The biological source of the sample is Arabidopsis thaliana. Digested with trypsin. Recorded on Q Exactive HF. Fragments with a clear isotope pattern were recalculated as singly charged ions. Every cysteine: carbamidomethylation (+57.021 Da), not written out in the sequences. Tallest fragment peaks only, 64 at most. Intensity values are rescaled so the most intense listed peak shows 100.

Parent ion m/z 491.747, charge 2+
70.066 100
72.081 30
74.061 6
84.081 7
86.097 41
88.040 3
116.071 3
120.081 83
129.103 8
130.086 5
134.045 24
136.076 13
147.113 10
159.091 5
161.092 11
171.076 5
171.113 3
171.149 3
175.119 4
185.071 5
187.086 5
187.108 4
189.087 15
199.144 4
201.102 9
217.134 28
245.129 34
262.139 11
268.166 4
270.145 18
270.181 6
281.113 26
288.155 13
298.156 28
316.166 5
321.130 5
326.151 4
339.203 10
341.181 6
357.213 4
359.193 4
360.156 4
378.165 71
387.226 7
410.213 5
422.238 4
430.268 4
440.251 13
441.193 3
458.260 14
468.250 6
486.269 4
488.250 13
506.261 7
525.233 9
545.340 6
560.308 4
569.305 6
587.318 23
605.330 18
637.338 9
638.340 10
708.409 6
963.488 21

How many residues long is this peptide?
9 residues long.

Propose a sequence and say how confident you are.
TSVVAFPFD, 0.99

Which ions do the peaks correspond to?
134.045 is y1+; 281.113 is y2+; 378.165 is y3+; 525.233 is y4+; 189.087 is b2+; 288.155 is b3+; 387.226 is b4+; 458.260 is b5+; 605.330 is b6+; 360.156 is y3-H2O+; 171.076 is b2-H2O+; 270.145 is b3-H2O+; 440.251 is b5-H2O+; 587.318 is b6-H2O+; 74.061 is a1+; 161.092 is a2+; 430.268 is a5+; 171.113 is int VA; 171.149 is int VV-CO; 187.108 is int SV; 199.144 is int VV; 217.134 is int FP-CO; 245.129 is int FP; 270.181 is int VVA; 316.166 is int AFP; 357.213 is int SVVA; 70.066 is Imm-P; 72.081 is Imm-V; 88.040 is Imm-D; 120.081 is Imm-F

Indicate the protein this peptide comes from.
Acetyl-CoA carboxylase 1 (ACC1, Q38970), residues 409 to 417; number of other genes with the same peptide: 3.

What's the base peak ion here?
That's Imm-P at m/z 70.066, in other words the immonium ion of proline.

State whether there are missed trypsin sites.
No, none.